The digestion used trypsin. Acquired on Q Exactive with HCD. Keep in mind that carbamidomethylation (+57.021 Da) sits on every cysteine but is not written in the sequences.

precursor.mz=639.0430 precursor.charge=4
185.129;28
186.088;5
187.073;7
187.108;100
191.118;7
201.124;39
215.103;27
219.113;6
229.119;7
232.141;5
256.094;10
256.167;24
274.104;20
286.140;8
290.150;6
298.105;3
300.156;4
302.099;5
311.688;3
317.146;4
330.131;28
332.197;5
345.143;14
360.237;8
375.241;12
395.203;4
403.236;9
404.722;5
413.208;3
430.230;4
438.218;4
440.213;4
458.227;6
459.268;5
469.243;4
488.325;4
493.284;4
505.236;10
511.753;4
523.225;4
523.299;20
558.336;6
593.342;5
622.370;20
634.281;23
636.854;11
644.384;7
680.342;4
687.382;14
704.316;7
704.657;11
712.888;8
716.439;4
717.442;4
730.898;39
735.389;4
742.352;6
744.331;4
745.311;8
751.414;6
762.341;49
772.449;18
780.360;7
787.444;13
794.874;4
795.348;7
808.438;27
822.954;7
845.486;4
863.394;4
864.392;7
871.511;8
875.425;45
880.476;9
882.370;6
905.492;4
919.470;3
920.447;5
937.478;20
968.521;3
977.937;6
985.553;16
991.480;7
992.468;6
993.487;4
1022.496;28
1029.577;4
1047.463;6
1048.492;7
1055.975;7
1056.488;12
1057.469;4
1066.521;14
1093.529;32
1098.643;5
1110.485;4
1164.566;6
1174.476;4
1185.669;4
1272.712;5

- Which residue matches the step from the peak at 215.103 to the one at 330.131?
  The peaks are 115.028 apart, matching aspartate (D) with residue mass 115.027.

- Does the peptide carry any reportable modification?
  No, none to report.

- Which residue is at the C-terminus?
  Lysine, written K.

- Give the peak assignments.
  a2 = 187.108; b3 = 330.131; y7 = 808.438; b2 = 215.103; y5 = 622.370; y8 = 937.478; y4 = 523.299; y9 = 1066.521; y19^3 13C = 704.657; y3 = 360.237; internal-DIG = 286.140; y19^3 = 704.316; y19^2 = 1055.975; y21^3 = 780.360; y6 = 751.414; y17^2 = 977.937; y19-17^2 = 1047.463; y7^2 = 404.722; y8-17 = 920.447; y8^2 = 469.243; b14^2 = 744.331; y14^2 = 794.874; y15^2 = 863.394; y5^2 = 311.688; y8-18 = 919.470

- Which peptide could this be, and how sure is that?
  DVDIGVNDHGTNSYEEGEVYGRK (prob. 99%)